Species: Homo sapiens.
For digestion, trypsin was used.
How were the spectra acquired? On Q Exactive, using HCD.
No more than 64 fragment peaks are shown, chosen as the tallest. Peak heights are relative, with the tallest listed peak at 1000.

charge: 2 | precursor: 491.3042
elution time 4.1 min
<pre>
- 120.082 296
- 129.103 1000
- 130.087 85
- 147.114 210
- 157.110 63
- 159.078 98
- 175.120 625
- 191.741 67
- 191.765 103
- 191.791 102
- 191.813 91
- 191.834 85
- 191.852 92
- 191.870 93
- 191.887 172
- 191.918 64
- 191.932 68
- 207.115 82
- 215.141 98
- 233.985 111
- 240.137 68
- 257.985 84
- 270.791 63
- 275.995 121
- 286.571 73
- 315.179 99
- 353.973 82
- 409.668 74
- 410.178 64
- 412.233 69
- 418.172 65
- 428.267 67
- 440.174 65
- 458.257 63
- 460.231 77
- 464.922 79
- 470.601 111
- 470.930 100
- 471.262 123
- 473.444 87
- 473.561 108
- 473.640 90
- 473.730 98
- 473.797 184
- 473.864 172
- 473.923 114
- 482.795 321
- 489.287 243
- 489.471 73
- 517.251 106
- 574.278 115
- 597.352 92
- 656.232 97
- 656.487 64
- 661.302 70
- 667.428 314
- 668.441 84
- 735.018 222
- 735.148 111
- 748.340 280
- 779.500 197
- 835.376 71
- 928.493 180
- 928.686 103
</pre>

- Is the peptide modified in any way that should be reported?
  Nope.

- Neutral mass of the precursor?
  Take the m/z, subtract 1.00728, multiply what remains by 2, and you get 980.594 Da.

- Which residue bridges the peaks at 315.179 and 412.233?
  The spacing of 97.054 matches proline (P), whose residue mass is 97.053.

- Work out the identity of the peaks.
  175.120 (y1), 667.428 (y6), 159.078 (b2), 315.179 (b3), 412.233 (b4), 597.352 (b6), 157.110 (y1-H2O), 482.795 (prec-NH3++)

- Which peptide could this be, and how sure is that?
  ASRPGKPLR
Match probability: 95%
Further peaks fit a co-eluting peptide: FSSSGGGGGGGR [z=2] - 460.231 (y6), 517.251 (y7), 661.302 (y9), 748.340 (y10), 835.376 (y11)